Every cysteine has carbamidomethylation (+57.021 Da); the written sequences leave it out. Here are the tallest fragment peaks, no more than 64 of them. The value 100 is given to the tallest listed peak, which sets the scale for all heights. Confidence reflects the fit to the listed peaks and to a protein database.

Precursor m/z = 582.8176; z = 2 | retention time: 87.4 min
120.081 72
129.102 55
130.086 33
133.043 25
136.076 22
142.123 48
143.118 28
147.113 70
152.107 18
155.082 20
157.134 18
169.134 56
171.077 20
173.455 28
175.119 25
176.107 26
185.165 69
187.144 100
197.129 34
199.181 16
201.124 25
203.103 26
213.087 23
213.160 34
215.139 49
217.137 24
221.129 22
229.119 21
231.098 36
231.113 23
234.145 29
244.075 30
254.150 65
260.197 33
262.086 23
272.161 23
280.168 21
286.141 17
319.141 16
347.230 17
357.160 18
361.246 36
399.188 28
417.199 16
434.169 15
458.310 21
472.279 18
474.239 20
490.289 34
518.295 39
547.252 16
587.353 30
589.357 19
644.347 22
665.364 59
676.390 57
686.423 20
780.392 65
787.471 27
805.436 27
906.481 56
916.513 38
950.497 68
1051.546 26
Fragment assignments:
  147.113 y1
  234.145 y2
  347.230 y3
  518.295 y5
  665.364 y6
  780.392 y7
  950.497 y9
  1051.546 y10
  215.139 b2
  272.161 b3
  129.102 y1-H2O
  130.086 y1-NH3
  197.129 b2-H2O
  254.150 b3-H2O
  187.144 a2
  286.141 internal GLD
  319.141 internal FGN
  434.169 internal DFGN
  120.081 immonium F
Best match: LTGLDFGNLSK
Probability correct: 99%
PTMs: none; Calculated mass: 1163.6186 Da; Intensity explained: 40%; Bonds covered: 9 of 10; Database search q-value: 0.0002; Taxon: Fusobacterium nucleatum; Precursor neutral mass: 1163.621 Da

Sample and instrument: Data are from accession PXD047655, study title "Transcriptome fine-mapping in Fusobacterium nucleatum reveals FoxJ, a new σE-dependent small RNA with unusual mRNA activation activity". Organism(s): Fusobacterium nucleatum subsp. nucleatum ATCC 23726. The sample: strain: ATCC 23726; material: cells; genome: NZ_CP028109.1. The protease used was trypsin. Which instrument and fragmentation? Orbitrap Fusion and HCD.